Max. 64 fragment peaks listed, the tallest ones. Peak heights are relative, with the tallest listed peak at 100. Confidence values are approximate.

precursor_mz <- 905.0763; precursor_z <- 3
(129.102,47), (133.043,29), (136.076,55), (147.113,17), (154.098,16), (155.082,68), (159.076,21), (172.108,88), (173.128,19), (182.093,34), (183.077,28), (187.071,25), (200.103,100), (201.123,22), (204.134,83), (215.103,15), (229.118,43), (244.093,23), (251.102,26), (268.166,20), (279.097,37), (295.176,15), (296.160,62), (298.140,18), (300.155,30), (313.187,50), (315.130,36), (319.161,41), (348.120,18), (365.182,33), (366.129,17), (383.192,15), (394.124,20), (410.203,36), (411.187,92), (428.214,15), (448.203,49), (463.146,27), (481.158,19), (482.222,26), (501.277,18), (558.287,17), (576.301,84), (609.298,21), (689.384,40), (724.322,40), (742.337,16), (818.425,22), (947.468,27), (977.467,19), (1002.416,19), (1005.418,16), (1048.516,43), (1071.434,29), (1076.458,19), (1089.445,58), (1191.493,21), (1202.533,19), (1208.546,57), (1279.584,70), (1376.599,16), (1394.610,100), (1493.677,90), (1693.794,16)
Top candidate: QALDAQDYDSIVDAC[Carbamidomethyl]TEEIKEDGK
Probability: 0.99
PTMs: carbamidomethylation on C15
Error: -0.1 ppm
Share of listed intensity explained: 86%
Backbone bonds with an ion: 18 of 23
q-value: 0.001
From protein: Mitochondrial import receptor subunit TOM70 (SFRICE005413.2, A0A2H1VZ49)
Position in protein: 244-267
Precursor neutral mass: 2712.207 Da
Peak identities: 147.113 (y(1) +K) | 204.134 (y(2) +G) | 319.161 (y(3) +D) | 448.203 (y(4) +E) | 576.301 (y(5) +K) | 689.384 (y(6) +I) | 818.425 (y(7) +E) | 947.468 (y(8) +E) | 1048.516 (y(9) +T) | 1208.546 (y(10) +C[Carbamidomethyl]) | 1279.584 (y(11) +A) | 1394.610 (y(12) +D) | 1493.677 (y(13) +V) | 1693.794 (y(15) +SI) | 200.103 (b(2) +QA) | 313.187 (b(3) +L) | 428.214 (b(4) +D) | 742.337 (b(7) +AQD) | 129.102 (y(1)-H2O) | 558.287 (y(5)-H2O) | 1376.599 (y(12)-H2O) | 182.093 (b(2)-H2O) | 183.077 (b(2)-NH3) | 295.176 (b(3)-H2O) | 296.160 (b(3)-NH3) | 410.203 (b(4)-H2O) | 411.187 (b(4)-NH3) | 482.222 (b(5)-NH3) | 609.298 (b(6)-H2O) | 724.322 (b(7)-H2O) | 1002.416 (b(9)-H2O) | 1089.445 (b(10)-H2O) | 1202.533 (b(11)-H2O) | 172.108 (a(2)) | 159.076 (int. DA-CO) | 173.128 (int. SI-CO) | 187.071 (int. DA) | 201.123 (int. SI) | 215.103 (int. VD) | 229.118 (int. LD) | 244.093 (int. QD) | 251.102 (int. DY-CO) | 279.097 (int. DY) | 300.155 (int. ALD) | 315.130 (int. DAQ) | 348.120 (int. YDS-H2O) | 366.129 (int. YDS) | 394.124 (int. DYD) | 481.158 (int. DYDS) | 133.043 (C(cam) immonium) | 136.076 (Y immonium)

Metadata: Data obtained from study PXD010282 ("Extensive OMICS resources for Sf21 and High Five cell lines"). The study's record names Spodoptera frugiperda and Trichoplusia ni. Protein digestion was performed with trypsin. Where isotope peaks gave a fragment's charge, it was converted to its singly charged m/z.